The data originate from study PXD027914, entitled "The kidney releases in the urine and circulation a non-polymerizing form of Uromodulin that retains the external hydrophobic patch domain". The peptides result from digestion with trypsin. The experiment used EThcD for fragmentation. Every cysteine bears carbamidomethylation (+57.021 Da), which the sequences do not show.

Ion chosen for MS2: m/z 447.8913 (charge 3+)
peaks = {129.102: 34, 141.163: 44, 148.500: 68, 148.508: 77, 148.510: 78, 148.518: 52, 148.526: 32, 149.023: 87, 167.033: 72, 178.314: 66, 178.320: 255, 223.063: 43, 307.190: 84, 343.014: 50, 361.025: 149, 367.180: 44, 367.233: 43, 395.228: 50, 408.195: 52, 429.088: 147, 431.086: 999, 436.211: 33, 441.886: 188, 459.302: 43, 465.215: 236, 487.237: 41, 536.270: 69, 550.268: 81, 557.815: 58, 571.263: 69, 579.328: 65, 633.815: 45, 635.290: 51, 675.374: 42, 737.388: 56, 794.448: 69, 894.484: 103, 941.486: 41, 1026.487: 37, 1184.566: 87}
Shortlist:
1) ELGLNLHM(ox)DGAR (0.99)
Calculated mass: 1340.6507 Da | Bonds covered: 7 of 11 | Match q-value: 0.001 | Neutral mass: 1340.652 Da | Residues the ladder does not order: E1-L2, L6-H7, D9-A11
Assignments: 408.195 [y7++]; 465.215 [y8++]; 550.268 [y10++]; 367.180 [y10+++]; 1026.487 [z9+]; 794.448 [c7+]; 941.486 [c8+]; 1184.566 [c11+]; 395.228 [b4-H2O+]; 441.886 [parent-H2O+++]